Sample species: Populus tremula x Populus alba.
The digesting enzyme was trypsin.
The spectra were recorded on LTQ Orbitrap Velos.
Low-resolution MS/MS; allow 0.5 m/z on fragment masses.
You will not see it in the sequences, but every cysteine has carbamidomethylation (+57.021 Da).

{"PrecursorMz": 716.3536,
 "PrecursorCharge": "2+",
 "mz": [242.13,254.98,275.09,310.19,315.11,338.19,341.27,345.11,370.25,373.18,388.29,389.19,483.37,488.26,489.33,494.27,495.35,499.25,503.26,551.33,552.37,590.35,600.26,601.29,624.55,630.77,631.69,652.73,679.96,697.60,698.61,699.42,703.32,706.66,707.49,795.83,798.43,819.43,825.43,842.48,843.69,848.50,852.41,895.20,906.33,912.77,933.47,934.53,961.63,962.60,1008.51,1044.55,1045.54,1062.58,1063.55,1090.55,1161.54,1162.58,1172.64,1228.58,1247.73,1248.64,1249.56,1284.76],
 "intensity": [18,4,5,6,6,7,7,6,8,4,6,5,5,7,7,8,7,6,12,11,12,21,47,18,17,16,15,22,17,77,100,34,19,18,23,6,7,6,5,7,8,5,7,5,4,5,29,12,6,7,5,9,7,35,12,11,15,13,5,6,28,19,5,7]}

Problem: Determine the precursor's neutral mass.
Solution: Evaluating 2 × (m/z − 1.00728) gives 1430.693 Da.

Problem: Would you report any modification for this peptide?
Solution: Nope.

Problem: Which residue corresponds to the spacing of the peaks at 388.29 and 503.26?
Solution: The interval measures 114.97 and matches aspartate (D), residue mass 115.03.

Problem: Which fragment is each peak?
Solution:
242.13: b3
275.09: y3
388.29: y4
499.25: b5
503.26: y5
590.35: y6
624.55: y12++
703.32: y7
707.49: parent-H2O++
825.43: b8-NH3
842.48: b8
933.47: y9
934.53: y9 isotope
1044.55: b10 or y10-H2O
1062.58: y10
1063.55: y10 isotope
1172.64: y11-H2O
1228.58: b12
1247.73: y12
1248.64: y12 isotope

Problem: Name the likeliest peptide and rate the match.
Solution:
- AIGQEDDLSDLAGK 0.99